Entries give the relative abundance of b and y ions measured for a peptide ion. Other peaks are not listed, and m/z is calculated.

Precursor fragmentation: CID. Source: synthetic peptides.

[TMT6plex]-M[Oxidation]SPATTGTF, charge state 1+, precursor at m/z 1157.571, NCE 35
377.206 7 b(1)
464.238 17 b(2)
526.251 3 y(5)
561.290 2 b(3)
597.288 1 y(6)
632.328 18 b(4)
694.341 28 y(7)
733.375 25 b(5)
781.373 14 y(8)
834.423 43 b(6)
891.444 26 b(7)
992.492 100 b(8)

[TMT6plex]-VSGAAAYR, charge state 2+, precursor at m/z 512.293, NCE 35
175.119 24 y(1)
276.150 2 y(5)++
329.239 25 b(1)
338.182 3 y(2)
409.219 5 y(3)
416.271 10 b(2)
473.292 9 b(3)
480.257 13 y(4)
544.329 23 b(4)
551.294 4 y(5)
608.315 14 y(6)
615.366 53 b(5)
686.403 100 b(6)
695.347 73 y(7)
849.467 35 b(7)

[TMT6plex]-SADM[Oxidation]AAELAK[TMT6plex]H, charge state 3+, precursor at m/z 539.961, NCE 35
156.077 4 y(1)
257.171 3 y(2)++
292.690 4 y(3)++
349.232 9 y(4)++
413.753 3 y(5)++
449.271 2 y(6)++
503.266 10 b(3)
513.335 17 y(2)
558.308 4 y(8)++
584.372 16 y(3)
650.302 7 b(4)
651.340 1 y(10)++
697.456 8 y(4)
721.339 9 b(5)
731.902 100 b(10)++
792.376 4 b(6)
826.498 5 y(5)
921.419 16 b(7)
1034.503 2 b(8)

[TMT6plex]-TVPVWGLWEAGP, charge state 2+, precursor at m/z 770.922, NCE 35
244.129 10 y(3)
373.172 10 y(4)
430.286 70 b(2)
527.339 15 b(3)
559.251 20 y(5)
626.407 70 b(4)
672.335 40 y(6)
729.357 20 y(7)
812.487 55 b(5)
869.508 30 b(6)
915.436 15 y(8)
982.592 100 b(7)
1014.504 10 y(9)
1111.557 35 y(10)
1168.672 25 b(8)
1297.714 30 b(9)
1368.751 15 b(10)
1425.773 15 b(11)

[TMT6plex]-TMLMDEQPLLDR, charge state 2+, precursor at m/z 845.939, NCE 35
290.146 2 y(2)
331.218 13 b(1)
371.216 2 y(6)++
462.258 17 b(2)
516.314 6 y(4)
558.771 7 y(9)++
575.342 20 b(3)
613.367 26 y(5)
615.313 2 y(10)++
680.834 4 y(11)++
706.383 17 b(4)
741.425 20 y(6)
821.410 100 b(5)
870.468 65 y(7)
950.452 31 b(6)
985.495 15 y(8)
1078.511 41 b(7)
1116.535 24 y(9)
1229.620 19 y(10)
1288.648 9 b(9)
1360.660 20 y(11)
1401.732 4 b(10)
1516.759 22 b(11)

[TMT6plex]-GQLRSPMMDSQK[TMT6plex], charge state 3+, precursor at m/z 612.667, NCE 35
287.192 2 b(1)
342.721 12 b(4)++
376.276 13 y(1)
386.237 7 b(5)++
415.250 4 b(2)
500.284 8 b(7)++
504.334 8 y(2)
528.334 7 b(3)
533.267 4 y(7)++
565.804 10 b(8)++
576.783 3 y(8)++
591.366 100 y(3)
623.318 87 b(9)++
654.834 1 y(9)++
666.834 2 b(10)++
684.435 2 b(4)
706.393 13 y(4)
711.376 3 y(10)++
730.863 3 b(11)++
771.467 1 b(5)
775.405 3 y(11)++
837.434 8 y(5)
968.474 2 y(6)
999.561 2 b(7)
1065.527 7 y(7)
1152.559 3 y(8)
1245.628 3 b(9)

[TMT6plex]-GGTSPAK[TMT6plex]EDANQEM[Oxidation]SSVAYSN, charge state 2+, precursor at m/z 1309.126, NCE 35
532.293 5 b(4)
700.383 10 b(6)
807.928 5 b(12)++
872.449 20 b(13)++
945.967 10 b(14)++
989.483 15 b(15)++
1032.999 25 b(16)++
1057.641 20 b(7)
1082.533 100 b(17)++
1087.000 5 y(18)++
1118.052 95 b(18)++
1186.683 25 b(8)
1199.583 100 b(19)++
1243.099 65 b(20)++
1245.505 25 y(11)
1301.710 50 b(9)
1372.747 10 b(10)
1431.569 5 y(13)
1486.790 15 b(11)
1614.849 20 b(12)
1743.891 20 b(13)

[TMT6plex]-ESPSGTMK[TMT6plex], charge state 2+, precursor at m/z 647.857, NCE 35
333.196 2 y(4)++
359.213 56 b(1)
376.276 73 y(1)
425.239 2 y(6)++
446.245 54 b(2)
468.755 10 y(7)++
507.316 13 y(2)
543.298 6 b(3)
608.364 23 y(3)
630.330 100 b(4)
665.385 16 y(4)
687.351 7 b(5)
752.417 9 y(5)
788.399 10 b(6)
849.470 85 y(6)
919.439 13 b(7)
936.502 62 y(7)

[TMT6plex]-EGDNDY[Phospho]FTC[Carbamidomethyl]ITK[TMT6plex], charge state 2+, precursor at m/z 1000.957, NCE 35
359.213 15 b(1)
376.276 22 y(1)
416.234 7 b(2)
477.323 31 y(2)
531.261 100 b(3)
590.407 14 y(3)
645.304 15 b(4)
750.438 21 y(4)
760.331 87 b(5)
851.486 20 y(5)
1150.429 10 b(7)
1241.584 64 y(7)
1251.477 6 b(8)
1356.611 13 y(8)
1411.507 6 b(9)
1470.654 70 y(9)
1524.592 17 b(10)
1585.681 5 y(10)
1625.639 8 b(11)
1642.702 16 y(11)

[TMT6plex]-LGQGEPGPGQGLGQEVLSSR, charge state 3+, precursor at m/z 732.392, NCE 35
262.151 3 y(2)
343.254 3 b(1)
345.693 2 y(6)++
349.183 16 y(3)
400.276 2 b(2)
438.233 2 y(8)++
462.267 13 y(4)
494.775 2 y(9)++
523.285 3 y(10)++
528.334 7 b(3)
561.336 11 y(5)
585.356 6 b(4)
587.315 6 y(11)++
615.826 4 y(12)++
664.352 21 y(13)++
690.378 17 y(6)
692.863 16 y(14)++
714.398 100 b(5)
741.389 84 y(15)++
805.910 7 y(16)++
811.451 6 b(6)
818.437 19 y(7)
834.421 4 y(17)++
868.473 19 b(7)
875.458 25 y(8)
898.450 6 y(18)++
926.961 9 y(19)++
965.525 2 b(8)
988.542 9 y(9)
1022.547 6 b(9)
1045.564 11 y(10)
1150.605 4 b(10)
1173.622 2 y(11)
1207.627 3 b(11)
1320.711 2 b(12)
1377.732 1 b(13)

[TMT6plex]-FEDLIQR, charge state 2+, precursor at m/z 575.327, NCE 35
175.119 6 y(1)
303.178 1 y(2)
377.239 5 b(1)
416.262 2 y(3)
506.281 11 b(2)
529.346 94 y(4)
621.308 100 b(3)
644.373 7 y(5)
734.392 19 b(4)
773.415 6 y(6)
847.476 22 b(5)
975.535 19 b(6)

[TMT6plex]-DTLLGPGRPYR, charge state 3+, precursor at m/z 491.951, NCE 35
175.119 15 y(1)
296.172 2 y(4)++
324.682 2 y(5)++
338.182 2 y(2)
345.197 30 b(1)
373.209 16 y(6)++
401.720 23 y(7)++
435.235 43 y(3)
446.245 21 b(2)
458.262 12 y(8)++
520.309 38 b(8)++
559.329 87 b(3)
565.327 100 y(10)++
568.835 6 b(9)++
591.336 2 y(4)
650.367 70 b(10)++
672.413 35 b(4)
729.434 50 b(5)
745.410 2 y(6)
802.432 3 y(7)
883.509 3 b(7)

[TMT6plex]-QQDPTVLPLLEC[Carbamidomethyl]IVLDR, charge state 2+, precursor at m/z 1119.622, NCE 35
358.229 2 b(1)
486.287 10 b(2)
601.314 100 b(3)
615.382 3 y(5)
775.413 7 y(6)
799.415 3 b(5)
819.468 1 y(14)++
898.483 14 b(6)
904.456 5 y(7)
1011.567 30 b(7)
1221.704 2 b(9)
1227.677 29 y(10)
1340.761 13 y(11)
1439.829 3 y(12)
1463.831 7 b(11)
1540.877 2 y(13)
1623.861 2 b(12)
1637.929 95 y(14)
1752.956 4 y(15)
1836.014 2 b(14)
1881.015 1 y(16)